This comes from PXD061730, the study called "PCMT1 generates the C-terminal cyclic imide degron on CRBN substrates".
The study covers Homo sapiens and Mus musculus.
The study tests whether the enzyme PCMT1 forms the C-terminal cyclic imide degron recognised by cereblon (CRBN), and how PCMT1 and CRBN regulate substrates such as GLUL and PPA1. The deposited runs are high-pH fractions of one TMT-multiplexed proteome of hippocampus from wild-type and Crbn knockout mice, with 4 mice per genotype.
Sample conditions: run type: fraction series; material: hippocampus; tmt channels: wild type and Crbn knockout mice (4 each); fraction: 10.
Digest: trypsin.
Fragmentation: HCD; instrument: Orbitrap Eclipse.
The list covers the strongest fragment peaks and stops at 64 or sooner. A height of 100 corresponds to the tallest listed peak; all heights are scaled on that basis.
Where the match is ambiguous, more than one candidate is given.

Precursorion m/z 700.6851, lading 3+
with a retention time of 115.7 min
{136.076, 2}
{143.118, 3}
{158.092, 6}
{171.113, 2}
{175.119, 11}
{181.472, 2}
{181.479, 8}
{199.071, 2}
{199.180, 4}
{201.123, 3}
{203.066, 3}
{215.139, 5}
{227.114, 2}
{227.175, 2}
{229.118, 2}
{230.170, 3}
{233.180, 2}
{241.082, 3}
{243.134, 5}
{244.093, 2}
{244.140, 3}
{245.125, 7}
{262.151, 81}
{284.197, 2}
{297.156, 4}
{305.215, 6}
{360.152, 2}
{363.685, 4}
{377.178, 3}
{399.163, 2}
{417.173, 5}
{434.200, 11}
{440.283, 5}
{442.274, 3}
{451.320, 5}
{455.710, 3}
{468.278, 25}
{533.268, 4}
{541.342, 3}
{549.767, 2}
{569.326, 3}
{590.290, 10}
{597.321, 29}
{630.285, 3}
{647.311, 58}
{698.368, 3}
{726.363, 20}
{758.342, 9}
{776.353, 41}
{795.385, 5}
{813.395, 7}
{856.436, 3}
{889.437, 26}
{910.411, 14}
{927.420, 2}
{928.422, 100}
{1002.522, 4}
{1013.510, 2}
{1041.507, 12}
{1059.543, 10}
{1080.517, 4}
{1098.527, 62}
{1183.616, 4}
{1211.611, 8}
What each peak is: 175.119 (y1), 262.151 (y2), 377.178 (y3), 434.200 (y4), 533.268 (y5), 590.290 (y6), 647.311 (y7), 776.353 (y8), 889.437 (y9), 1002.522 (y10), 1059.543 (y11), 468.278 (b1), 597.321 (b2), 726.363 (b3), 813.395 (b4), 928.422 (b5), 1041.507 (b6), 1098.527 (b7), 1211.611 (b8), 158.092 (y1-NH3), 244.140 (y2-H2O), 245.125 (y2-NH3), 360.152 (y3-NH3), 417.173 (y4-NH3), 630.285 (y7-NH3), 758.342 (y8-H2O), 795.385 (b4-H2O), 910.411 (b5-H2O), 1080.517 (b7-H2O), 440.283 (a1), 569.326 (a2), 698.368 (a3), 1013.510 (a6), 1183.616 (a8), 143.118 (internal-LG-CO), 171.113 (internal-LG), 199.180 (internal-LL-CO), 201.123 (internal-DL-CO), 203.066 (internal-SD), 215.139 (internal-LE-CO), 227.175 (internal-LL), 229.118 (internal-DL), 243.134 (internal-LE), 244.093 (internal-EGG), 284.197 (internal-LGL), 136.076 (Y immonium), 305.215 (intact tag)
Best hit: [+304.2071]-YEESDLGLLEGGVGDSR (confidence 99%)
PTMs: a TMTpro tag on the N-terminus; Formula: C83[13C]7H143N21[15N]2O34; Monoisotopic mass: 2099.0343 Da; Precursor error: -0.4 ppm; Bond coverage: 16 of 16; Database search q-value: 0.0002; Organism: Mus musculus; Neutral mass: 2099.033 Da; Stretches of unproven order: none